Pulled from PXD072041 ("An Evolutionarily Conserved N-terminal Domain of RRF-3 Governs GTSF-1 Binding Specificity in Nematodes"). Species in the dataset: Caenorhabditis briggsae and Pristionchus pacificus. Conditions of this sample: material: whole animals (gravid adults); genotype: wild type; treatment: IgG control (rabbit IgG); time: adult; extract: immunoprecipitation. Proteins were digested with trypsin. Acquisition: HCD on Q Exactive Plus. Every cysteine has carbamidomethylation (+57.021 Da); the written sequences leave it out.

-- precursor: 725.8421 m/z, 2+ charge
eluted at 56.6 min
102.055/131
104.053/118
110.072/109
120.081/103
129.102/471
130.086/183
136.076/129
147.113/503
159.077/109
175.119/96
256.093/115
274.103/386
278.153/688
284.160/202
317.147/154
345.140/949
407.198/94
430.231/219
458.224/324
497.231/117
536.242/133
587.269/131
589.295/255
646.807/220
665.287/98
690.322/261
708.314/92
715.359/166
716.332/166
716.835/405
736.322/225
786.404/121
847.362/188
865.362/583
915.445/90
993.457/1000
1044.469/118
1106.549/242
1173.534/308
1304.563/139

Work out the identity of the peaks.
| m/z | ion |
|---|---|
| 147.113 | y1 |
| 278.153 | y2 |
| 407.198 | y3 |
| 536.242 | y4 |
| 665.287 | y5 |
| 736.322 | y6 |
| 865.362 | y7 |
| 993.457 | y8 |
| 497.231 | y8 2+ |
| 1106.549 | y9 |
| 589.295 | y10 2+ |
| 646.807 | y11 2+ |
| 690.322 | y12 2+ |
| 159.077 | b2 |
| 274.103 | b3 |
| 345.140 | b4 |
| 458.224 | b5 |
| 715.359 | b7 |
| 786.404 | b8 |
| 915.445 | b9 |
| 1173.534 | b11 |
| 587.269 | b11 2+ |
| 1304.563 | b12 |
| 129.102 | y1-H2O |
| 130.086 | y1-NH3 |
| 847.362 | y7-H2O |
| 256.093 | b3-H2O |
| 317.147 | a4 |
| 430.231 | a5 |
| 716.835 | parent-H2O 2+ |
| 102.055 | immonium E |
| 104.053 | immonium M |

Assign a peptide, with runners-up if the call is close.
ASDAIKEAEEEMK (very high, 99%)